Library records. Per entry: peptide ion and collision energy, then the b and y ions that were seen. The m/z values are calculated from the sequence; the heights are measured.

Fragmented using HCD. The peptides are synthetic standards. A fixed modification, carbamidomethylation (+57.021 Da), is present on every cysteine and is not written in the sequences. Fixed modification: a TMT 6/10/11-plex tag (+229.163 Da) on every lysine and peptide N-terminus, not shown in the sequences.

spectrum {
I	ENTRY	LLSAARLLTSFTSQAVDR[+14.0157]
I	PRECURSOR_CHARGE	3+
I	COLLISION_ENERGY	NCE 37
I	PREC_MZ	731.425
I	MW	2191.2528
m/z,int (%),label
189.135,100,y1
304.162,6,y2
343.254,21,b1
403.230,5,y3
421.276,22,b6++
456.338,11,b2
474.267,9,y4
534.361,7,b8++
543.370,10,b3
584.884,4,b9++
614.407,17,b4
628.400,8,b10++
685.445,5,b5
689.358,9,y6
701.935,4,b11++
752.458,7,b12++
790.405,15,y7
795.974,7,b13++
860.004,8,b14++
868.968,5,y16++
895.522,11,b15++
925.510,7,y17++
1002.570,13,b17++
1024.506,10,y9
1125.553,14,y10
1238.638,5,y11
}

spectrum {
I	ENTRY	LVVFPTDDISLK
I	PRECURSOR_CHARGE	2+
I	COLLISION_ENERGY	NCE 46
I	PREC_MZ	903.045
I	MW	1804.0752
m/z,int (%),label
343.254,100,b1
376.276,25,y1
442.323,85,b2
489.360,10,y2
541.391,33,b3
576.392,14,y3
688.460,7,b4
689.476,8,y4
804.503,3,y5
919.530,1,y6
1116.614,1,b8
1117.630,3,y8
}

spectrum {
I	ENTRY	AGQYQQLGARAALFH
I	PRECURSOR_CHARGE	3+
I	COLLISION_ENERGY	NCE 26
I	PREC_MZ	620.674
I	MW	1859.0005
m/z,int (%),label
120.081,8,imm F
156.077,100,y1
301.207,2,b1
303.145,17,y2
358.229,1,b2
416.229,2,y3
421.735,1,y8++
478.277,1,y9++
486.287,9,b3
542.307,1,y10++
606.336,1,y11++
649.351,3,b4
651.859,1,b10++
687.378,1,b11++
687.867,1,y12++
722.897,6,b12++
777.409,2,b5
779.439,14,b13++
842.463,3,y8
852.973,24,b14++
905.468,2,b6
955.547,1,y9
}

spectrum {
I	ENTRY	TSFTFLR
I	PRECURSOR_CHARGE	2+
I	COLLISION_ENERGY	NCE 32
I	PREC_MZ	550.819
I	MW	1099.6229
m/z,int (%),label
175.119,100,y1
288.203,7,y2
331.218,15,b1
418.250,15,b2
435.271,4,y3
536.319,6,y4
565.318,18,b3
666.366,64,b4
683.388,6,y5
770.420,26,y6
813.434,87,b5
926.518,42,b6
}

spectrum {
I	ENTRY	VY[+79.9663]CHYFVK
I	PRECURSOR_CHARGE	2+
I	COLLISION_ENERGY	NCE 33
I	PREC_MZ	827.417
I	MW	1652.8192
m/z,int (%),label
329.239,32,b1
376.276,100,y1
475.344,35,y2
572.268,19,b2
622.413,44,y3
663.301,14,y7++
732.299,10,b3
869.358,31,b4
922.535,18,y5
1032.421,25,b5
1082.565,13,y6
1179.490,35,b6
1278.558,46,b7
1325.595,14,y7
}

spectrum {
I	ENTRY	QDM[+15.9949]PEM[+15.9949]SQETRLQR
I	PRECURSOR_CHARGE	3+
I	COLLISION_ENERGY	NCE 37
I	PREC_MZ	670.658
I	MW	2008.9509
m/z,int (%),label
175.119,64,y1
286.685,9,y4++
337.209,64,y5++
358.229,27,b1
416.262,18,y3
465.759,18,y7++
473.256,100,b2
509.275,18,y8++
582.793,18,y9++
620.291,55,b3
695.841,9,y11++
846.386,18,b5
}

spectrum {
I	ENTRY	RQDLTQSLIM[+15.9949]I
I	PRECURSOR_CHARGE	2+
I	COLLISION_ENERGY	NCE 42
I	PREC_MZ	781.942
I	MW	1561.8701
m/z,int (%),label
132.102,3,y1
279.137,24,y2
386.271,8,b1
392.221,3,y3
422.248,10,b5++
486.277,56,b6++
514.330,2,b2
529.793,100,b7++
586.335,36,b8++
629.357,27,b3
642.877,6,b9++
742.441,5,b4
843.489,9,b5
971.547,10,b6
1058.579,23,b7
1171.663,13,b8
1284.747,3,b9
}